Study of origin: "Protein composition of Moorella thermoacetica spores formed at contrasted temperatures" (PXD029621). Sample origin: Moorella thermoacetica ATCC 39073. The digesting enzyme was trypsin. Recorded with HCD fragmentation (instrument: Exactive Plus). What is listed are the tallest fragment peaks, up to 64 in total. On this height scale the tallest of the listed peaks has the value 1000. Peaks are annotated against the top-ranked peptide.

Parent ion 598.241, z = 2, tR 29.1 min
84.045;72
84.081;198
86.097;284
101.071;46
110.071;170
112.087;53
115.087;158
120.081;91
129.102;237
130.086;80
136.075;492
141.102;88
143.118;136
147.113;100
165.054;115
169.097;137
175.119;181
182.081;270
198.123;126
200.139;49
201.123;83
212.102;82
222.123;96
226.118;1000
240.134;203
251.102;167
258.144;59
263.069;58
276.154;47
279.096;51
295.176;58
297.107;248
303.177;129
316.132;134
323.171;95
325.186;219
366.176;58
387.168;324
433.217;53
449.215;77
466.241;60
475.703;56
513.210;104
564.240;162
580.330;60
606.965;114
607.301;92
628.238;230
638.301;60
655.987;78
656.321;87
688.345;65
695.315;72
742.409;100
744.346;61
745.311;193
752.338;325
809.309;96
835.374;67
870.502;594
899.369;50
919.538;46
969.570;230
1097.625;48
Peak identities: 182.081 (y1 +Y), 297.107 (y2 +D), 809.309 (y8), 169.097 (b2 +AP), 240.134 (b3 +A), 387.168 (b4 +M(ox)), 638.301 (b7 +PPG), 695.315 (b8 +G), 752.338 (b9 +G), 899.369 (b10 +M(ox)), 279.096 (y2-18), 745.311 (y8-64), 222.123 (b3-18), 323.171 (b4-64), 835.374 (b10-64), 141.102 (a2), 212.102 (int PGG), 316.132 (int PAM(ox)), 366.176 (int PPGGG), 513.210 (int PPGGGM(ox)), 136.075 (immonium Y)
Ranked matches:
  APAM(ox)PPGGGM(ox)DY (very high)
Matched intensity: 35% | Bond coverage: 8 of 11 | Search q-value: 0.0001 | Precursor neutral mass: 1194.467 Da